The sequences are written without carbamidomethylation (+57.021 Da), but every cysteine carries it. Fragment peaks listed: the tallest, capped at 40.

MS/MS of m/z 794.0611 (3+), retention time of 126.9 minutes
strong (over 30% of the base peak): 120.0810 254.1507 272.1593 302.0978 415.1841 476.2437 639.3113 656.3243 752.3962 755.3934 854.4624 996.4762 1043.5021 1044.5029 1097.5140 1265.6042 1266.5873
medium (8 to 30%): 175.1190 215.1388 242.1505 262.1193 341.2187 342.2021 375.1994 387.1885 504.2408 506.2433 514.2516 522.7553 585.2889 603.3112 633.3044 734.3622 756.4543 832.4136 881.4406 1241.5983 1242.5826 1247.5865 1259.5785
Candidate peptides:
* N[Deamidated]GEIVAAVVFNPATDELYTAER	95%
Formula: C105H162N26O37; Theoretical neutral mass: 2379.1594 Da; Order not shown by the fragments: N1-E3, F10-N11, P12-A13, T14-D15, A20-E21
Fragment matches: 175.12: y1, 375.20: y3, 476.24: y4, 639.31: y5, 752.40: y6, 881.44: y7, 1097.51: y9, 1265.60: y11, 633.30: y11++, 302.10: b3, 415.18: b4, 514.25: b5, 585.29: b6, 656.32: b7, 755.39: b8, 854.46: b9, 1247.59: y11-H2O, 387.19: a4, 242.15: VAA internal, 262.12: FN internal, 341.22: VAAV internal, 342.20: EIV internal, 120.08: Imm-F

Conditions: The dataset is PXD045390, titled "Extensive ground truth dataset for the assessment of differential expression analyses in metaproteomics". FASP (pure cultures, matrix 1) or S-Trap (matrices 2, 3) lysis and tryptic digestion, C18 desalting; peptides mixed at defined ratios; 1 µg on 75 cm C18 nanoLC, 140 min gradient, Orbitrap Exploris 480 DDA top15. Protease used: trypsin. MS/MS on Orbitrap Exploris 480, fragmentation by HCD.